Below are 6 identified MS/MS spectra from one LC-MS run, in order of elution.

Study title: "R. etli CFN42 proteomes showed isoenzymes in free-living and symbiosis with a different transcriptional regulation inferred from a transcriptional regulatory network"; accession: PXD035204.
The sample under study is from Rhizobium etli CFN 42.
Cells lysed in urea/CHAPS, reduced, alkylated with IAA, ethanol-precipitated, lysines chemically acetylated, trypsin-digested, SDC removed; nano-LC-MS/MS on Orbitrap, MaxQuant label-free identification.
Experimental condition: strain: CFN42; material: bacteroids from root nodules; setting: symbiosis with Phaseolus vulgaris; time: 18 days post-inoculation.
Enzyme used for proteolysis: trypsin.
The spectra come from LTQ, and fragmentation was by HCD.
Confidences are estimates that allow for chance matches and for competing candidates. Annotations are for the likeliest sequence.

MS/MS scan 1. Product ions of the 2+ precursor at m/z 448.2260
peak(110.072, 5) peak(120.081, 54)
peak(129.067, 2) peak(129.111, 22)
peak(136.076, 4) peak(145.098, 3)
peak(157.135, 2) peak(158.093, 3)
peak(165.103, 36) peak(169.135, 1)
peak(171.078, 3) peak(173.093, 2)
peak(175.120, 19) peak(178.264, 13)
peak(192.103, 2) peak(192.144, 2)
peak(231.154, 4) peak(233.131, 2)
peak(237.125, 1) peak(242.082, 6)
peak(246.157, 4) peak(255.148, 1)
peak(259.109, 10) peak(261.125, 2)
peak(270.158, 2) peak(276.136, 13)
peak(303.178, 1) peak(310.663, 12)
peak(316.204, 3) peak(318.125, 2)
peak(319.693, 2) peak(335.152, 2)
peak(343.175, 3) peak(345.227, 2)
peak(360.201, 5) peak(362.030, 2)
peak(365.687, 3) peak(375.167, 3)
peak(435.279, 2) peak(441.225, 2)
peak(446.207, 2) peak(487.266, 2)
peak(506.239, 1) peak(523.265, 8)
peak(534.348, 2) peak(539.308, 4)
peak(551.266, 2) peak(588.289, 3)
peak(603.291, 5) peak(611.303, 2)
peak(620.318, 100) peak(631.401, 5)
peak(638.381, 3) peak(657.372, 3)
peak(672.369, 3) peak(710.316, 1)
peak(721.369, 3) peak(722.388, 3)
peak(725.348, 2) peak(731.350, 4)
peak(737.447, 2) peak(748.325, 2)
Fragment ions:
175.120  y1
246.157  y2
360.201  y3
523.265  y4
620.318  y5
310.663  y5++
276.136  b2
158.093  y1-NH3
343.175  y3-NH3
506.239  y4-NH3
603.291  y5-NH3
731.350  y6-NH3
259.109  b2-NH3
233.131  PY-CO internal
261.125  PY internal
375.167  PYN internal
446.207  PYNA internal
120.081  Imm-F
136.076  Imm-Y
Putative IDs:
#1 FQPYNAR [0.98]
Intensity explained: 60%
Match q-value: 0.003

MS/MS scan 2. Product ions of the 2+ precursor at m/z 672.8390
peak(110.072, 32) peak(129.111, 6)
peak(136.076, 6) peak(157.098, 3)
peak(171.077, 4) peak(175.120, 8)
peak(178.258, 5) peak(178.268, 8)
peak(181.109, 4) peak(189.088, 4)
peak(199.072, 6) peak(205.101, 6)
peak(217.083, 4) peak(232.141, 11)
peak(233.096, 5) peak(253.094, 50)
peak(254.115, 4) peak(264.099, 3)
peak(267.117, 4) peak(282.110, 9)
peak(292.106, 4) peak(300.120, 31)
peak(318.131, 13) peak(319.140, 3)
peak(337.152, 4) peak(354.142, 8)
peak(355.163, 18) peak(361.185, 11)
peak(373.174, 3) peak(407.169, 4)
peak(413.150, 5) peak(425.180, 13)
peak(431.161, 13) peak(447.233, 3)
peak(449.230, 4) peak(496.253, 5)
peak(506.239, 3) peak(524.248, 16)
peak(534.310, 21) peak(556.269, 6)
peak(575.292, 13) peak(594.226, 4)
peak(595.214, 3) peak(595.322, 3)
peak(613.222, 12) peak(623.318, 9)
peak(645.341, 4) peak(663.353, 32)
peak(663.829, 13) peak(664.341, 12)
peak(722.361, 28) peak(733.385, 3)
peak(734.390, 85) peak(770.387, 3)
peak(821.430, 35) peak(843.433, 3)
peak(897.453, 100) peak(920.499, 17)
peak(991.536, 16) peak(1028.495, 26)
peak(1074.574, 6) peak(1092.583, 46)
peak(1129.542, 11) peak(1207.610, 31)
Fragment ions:
175.120  y1
447.233  y5
575.292  y7
722.361  y8
821.430  y9
920.499  y10
991.536  y11
1092.583  y12
1207.610  y13
253.094  b2
354.142  b3
425.180  b4
524.248  b5
623.318  b6
770.387  b7
1074.574  y12-H2O
407.169  b4-H2O
506.239  b5-H2O
496.253  a5
595.322  a6
663.829  precursor-H2O++
110.072  Imm-H
Putative IDs:
#1 HDTAVVFGAGGASR [0.99]
Intensity explained: 41%
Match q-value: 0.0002

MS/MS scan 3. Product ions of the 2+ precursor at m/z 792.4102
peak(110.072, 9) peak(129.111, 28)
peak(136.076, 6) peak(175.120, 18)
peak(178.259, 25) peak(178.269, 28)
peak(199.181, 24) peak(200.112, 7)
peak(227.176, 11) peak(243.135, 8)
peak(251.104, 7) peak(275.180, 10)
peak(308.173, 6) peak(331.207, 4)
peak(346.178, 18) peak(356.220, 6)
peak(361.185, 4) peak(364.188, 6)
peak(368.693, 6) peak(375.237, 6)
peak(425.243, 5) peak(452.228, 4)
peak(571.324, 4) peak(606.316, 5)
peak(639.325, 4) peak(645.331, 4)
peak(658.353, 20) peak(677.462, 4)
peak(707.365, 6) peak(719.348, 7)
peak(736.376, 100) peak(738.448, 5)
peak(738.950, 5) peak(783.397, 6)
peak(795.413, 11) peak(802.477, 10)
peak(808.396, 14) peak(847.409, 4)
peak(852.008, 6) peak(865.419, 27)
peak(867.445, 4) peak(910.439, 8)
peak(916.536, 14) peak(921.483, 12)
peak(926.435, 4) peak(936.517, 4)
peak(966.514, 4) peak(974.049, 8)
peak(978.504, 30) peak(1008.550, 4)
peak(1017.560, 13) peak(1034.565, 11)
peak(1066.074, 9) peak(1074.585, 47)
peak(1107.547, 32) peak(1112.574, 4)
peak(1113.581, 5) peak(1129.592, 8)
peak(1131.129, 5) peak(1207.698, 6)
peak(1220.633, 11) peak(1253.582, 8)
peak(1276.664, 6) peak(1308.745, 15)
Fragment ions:
175.120  y1
639.325  y5
736.376  y6
368.693  y6++
865.419  y7
978.504  y8
1107.547  y9
1220.633  y10
251.104  b2
364.188  b3
606.316  b5
719.348  y6-NH3
847.409  y7-H2O
658.353  y11-H2O++
346.178  b3-H2O
783.397  precursor-H2O++
199.181  LL-CO internal
227.176  LL internal
243.135  LE internal
356.220  LLE internal
110.072  Imm-H
136.076  Imm-Y
Putative IDs:
#1 YSLLELEPPEHTR [0.99]
Intensity explained: 48%
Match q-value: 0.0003

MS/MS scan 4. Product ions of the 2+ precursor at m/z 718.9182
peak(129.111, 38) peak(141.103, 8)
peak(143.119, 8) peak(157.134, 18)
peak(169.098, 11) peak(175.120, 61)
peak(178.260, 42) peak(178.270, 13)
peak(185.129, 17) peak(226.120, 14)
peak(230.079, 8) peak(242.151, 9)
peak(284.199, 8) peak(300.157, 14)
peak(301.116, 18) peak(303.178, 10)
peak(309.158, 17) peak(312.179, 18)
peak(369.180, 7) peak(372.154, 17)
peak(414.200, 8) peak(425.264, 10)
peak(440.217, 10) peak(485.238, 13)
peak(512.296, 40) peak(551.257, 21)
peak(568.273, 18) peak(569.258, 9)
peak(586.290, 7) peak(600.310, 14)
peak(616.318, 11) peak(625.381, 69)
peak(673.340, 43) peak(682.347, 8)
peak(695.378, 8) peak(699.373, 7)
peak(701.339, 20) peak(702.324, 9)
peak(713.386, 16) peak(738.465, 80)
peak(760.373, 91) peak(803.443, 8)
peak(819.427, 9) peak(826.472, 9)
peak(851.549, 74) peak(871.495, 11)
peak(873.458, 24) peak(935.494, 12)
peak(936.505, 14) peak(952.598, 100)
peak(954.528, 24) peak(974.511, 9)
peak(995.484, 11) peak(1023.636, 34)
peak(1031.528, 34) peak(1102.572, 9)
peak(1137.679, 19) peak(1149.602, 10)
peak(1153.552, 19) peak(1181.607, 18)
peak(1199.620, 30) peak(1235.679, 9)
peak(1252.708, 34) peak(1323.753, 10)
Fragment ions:
175.120  y1
312.179  y2
425.264  y3
512.296  y4
625.381  y5
738.465  y6
851.549  y7
952.598  y8
1023.636  y9
1137.679  y10
1252.708  y11
1323.753  y12
185.129  b2
300.157  b3
414.200  b4
485.238  b5
586.290  b6
699.373  b7
1235.679  y11-NH3
568.273  b6-H2O
569.258  b6-NH3
682.347  b7-NH3
157.134  a2
230.079  DN internal
301.116  ADN internal
372.154  ADNA internal
Putative IDs:
#1 IADNATLILSLHR [0.99]
Intensity explained: 52%
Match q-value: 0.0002

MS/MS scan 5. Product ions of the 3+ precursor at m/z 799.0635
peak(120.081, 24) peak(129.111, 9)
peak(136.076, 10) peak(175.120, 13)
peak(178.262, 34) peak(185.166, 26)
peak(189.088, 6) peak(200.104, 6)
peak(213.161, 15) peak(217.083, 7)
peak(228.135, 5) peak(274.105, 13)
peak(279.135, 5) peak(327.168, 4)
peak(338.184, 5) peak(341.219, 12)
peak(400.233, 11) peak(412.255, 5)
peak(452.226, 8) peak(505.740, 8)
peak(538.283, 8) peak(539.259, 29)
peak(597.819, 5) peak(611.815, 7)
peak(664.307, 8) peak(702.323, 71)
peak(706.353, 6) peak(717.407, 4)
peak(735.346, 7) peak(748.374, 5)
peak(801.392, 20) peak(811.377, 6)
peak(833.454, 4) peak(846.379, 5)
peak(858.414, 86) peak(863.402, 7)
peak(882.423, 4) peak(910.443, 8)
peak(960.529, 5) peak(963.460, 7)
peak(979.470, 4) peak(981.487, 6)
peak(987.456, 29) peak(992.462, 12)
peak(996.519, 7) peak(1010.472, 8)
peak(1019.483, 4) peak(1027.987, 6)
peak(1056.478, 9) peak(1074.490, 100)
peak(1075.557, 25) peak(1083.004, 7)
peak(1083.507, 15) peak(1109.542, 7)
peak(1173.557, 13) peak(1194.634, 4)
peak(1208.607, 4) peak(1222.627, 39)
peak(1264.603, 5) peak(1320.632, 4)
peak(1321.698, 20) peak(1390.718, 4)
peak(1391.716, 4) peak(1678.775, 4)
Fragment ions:
175.120  y1
338.184  y2
452.226  y3
539.259  y4
702.323  y5
801.392  y6
858.414  y7
987.456  y8
1074.490  y9
1173.557  y10
1320.632  y11
811.377  y14++
1678.775  y15
992.462  y18++
1027.987  y19++
213.161  b2
341.219  b3
412.255  b4
717.407  b7
960.529  b10
1075.557  b11
538.283  b11++
1222.627  b12
611.815  b12++
1321.698  b13
1056.478  y9-H2O
1083.004  y20-H2O++
1083.507  y20-NH3++
1390.718  b14-H2O
185.166  a2
1194.634  a12
189.088  SE-CO internal
200.104  QA internal
217.083  SE internal
228.135  VQ internal
274.105  SEG internal
120.081  Imm-F
136.076  Imm-Y
1391.716  b14-H2O isotope
Putative IDs:
#1 LVQAPAHGSVDFVSEGVYSNYR [0.99]
Intensity explained: 79%
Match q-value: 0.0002

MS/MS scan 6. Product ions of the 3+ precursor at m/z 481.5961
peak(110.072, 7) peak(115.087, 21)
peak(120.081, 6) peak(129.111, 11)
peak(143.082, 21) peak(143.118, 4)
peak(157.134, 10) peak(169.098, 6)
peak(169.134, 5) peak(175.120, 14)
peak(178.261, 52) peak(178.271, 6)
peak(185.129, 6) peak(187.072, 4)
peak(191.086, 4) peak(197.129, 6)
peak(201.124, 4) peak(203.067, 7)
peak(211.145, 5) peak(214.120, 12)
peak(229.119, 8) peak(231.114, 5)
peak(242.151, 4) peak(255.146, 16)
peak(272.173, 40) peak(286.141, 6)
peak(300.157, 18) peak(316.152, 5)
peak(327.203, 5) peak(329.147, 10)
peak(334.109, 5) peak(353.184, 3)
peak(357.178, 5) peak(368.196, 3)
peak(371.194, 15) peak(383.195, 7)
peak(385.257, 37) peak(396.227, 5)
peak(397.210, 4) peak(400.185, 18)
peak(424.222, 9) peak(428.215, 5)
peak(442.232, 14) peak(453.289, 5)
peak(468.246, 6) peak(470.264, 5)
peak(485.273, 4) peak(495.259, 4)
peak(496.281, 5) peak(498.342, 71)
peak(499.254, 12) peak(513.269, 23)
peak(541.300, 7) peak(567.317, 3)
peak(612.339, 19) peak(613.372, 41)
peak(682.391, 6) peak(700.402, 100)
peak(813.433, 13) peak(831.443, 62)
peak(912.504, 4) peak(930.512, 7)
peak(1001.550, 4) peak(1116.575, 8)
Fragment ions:
175.120  y1
272.173  y2
385.257  y3
498.342  y4
613.372  y5
700.402  y6
831.443  y7
930.512  y8
1001.550  y9
1116.575  y10
143.082  b2
214.120  b3
327.203  b4
442.232  b5
513.269  b6
612.339  b7
255.146  y2-NH3
682.391  y6-H2O
813.433  y7-H2O
912.504  y8-H2O
424.222  b5-H2O
495.259  b6-H2O
115.087  a2
485.273  a6
157.134  AL-CO internal
185.129  AL internal
187.072  DA internal
201.124  LD-CO internal
203.067  SD internal
211.145  LP internal
229.119  LD internal
286.141  DAV internal
300.157  ALD internal
316.152  SDL internal
334.109  MSD internal
371.194  AALD internal
Putative IDs:
#1 AAALDAVMSDLLPR [0.99]
Intensity explained: 75%
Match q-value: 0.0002